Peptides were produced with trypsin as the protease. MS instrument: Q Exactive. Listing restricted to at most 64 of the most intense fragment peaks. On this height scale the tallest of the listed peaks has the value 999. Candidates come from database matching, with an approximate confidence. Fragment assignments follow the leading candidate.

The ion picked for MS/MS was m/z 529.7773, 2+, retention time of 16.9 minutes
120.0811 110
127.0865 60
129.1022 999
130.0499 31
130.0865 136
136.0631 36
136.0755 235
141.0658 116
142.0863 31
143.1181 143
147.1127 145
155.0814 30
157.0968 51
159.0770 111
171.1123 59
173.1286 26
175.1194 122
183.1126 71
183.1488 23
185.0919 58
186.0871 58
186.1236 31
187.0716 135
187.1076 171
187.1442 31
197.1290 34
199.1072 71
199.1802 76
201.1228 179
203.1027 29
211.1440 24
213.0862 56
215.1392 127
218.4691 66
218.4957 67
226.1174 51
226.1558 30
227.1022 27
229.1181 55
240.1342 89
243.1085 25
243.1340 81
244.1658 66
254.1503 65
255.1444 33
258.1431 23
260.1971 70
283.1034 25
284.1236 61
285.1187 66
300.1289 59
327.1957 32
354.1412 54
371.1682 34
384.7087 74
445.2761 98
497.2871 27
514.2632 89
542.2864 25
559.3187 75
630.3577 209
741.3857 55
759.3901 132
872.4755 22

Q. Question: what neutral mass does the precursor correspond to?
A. The m/z less the proton mass (1.00728), all multiplied by 2, is 1057.540 Da.

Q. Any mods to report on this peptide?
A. Negative.

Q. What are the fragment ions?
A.
  129.10 y1-H2O
  630.36 y6
  147.11 y1
  130.09 y1-NH3
  187.07 b2
  759.39 y7
  159.08 a2
  445.28 y4
  559.32 y5
  260.20 y2
  300.13 internal-NGQ
  741.39 y7-H2O
  371.17 internal-ANGQ
  243.11 internal-ANG
  542.29 y5-NH3
  872.48 y8

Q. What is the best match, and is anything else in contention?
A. ADLEANGQIK
Reliability: very strong

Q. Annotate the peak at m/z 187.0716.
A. Peak m/z 187.0716 -> b2: the first 2 residues (AD), charge 1+.

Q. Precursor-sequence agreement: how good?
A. Computed m/z 529.7775, giving -0.3 ppm error.

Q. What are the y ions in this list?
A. y1, y2, y4, y5, y6, y7 and y8.